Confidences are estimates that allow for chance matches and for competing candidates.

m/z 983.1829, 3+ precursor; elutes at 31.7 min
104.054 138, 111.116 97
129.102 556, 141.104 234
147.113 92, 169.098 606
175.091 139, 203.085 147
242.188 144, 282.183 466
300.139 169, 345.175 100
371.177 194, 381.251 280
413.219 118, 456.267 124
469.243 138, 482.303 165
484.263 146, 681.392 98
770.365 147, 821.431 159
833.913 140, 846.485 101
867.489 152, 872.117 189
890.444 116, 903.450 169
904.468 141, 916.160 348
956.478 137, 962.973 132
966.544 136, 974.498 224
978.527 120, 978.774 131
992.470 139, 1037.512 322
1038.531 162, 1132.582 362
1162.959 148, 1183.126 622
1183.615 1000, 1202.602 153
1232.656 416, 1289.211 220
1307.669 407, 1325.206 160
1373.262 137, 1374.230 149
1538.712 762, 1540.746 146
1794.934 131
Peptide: MAPALVTGNTIVLKPSSETPNNAFEFAK
Confidence in the match: 0.90
Modified residues: none | Theoretical neutral mass: 2946.5161 Da | Mass error: +3.7 ppm | Bond coverage: 12 of 27 | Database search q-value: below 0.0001 | Source protein: Aldehyde dehydrogenase family (DEACI_1983, A0A8S0XWW4) | Protein positions: 160-187 | Species: Acididesulfobacillus acetoxydans | Order not fixed by the main ion series: M1-A2, G8-T10, I11-V12, P15-T19, P20-A27
Ions assigned:
104.054 138 M immonium, 111.116 97 unknown
129.102 556 y(1)-H2O, 141.104 234 unknown
147.113 92 y(1), 169.098 606 unknown
175.091 139 a(2), 203.085 147 b(2)
242.188 144 unknown, 282.183 466 internal-PAL
300.139 169 b(3), 345.175 100 unknown
371.177 194 b(4), 381.251 280 internal-PALV
413.219 118 unknown, 456.267 124 a(5)
469.243 138 unknown, 482.303 165 internal-PALVT
484.263 146 b(5), 681.392 98 unknown
770.365 147 unknown, 821.431 159 unknown
833.913 140 y(15) 2+, 846.485 101 unknown
867.489 152 unknown, 872.117 189 unknown
890.444 116 y(16) 2+, 903.450 169 unknown
904.468 141 unknown, 916.160 348 unknown
956.478 137 b(10), 962.973 132 unknown
966.544 136 unknown, 974.498 224 unknown
978.527 120 unknown, 978.774 131 unknown
992.470 139 unknown, 1037.512 322 y(9)
1038.531 162 y(19)-NH3 2+, 1132.582 362 y(21) 2+
1162.959 148 unknown, 1183.126 622 y(22) 2+
1183.615 1000 unknown, 1202.602 153 unknown
1232.656 416 y(23) 2+, 1289.211 220 y(24) 2+
1307.669 407 unknown, 1325.206 160 unknown
1373.262 137 y(26) 2+, 1374.230 149 unknown
1538.712 762 y(14), 1540.746 146 unknown
1794.934 131 unknown

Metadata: Species sampled: Acididesulfobacillus acetoxydans. Sample conditions: strain: DSM 29876; material: cells; medium: anoxic basal medium with glycerol and yeast extract; time: mid-exponential phase; treatment: sulfate as electron acceptor (20 mM sulfate). Enzyme used for proteolysis: trypsin. For these measurements the instrument was Orbitrap Exploris 480 and fragmentation was done by HCD.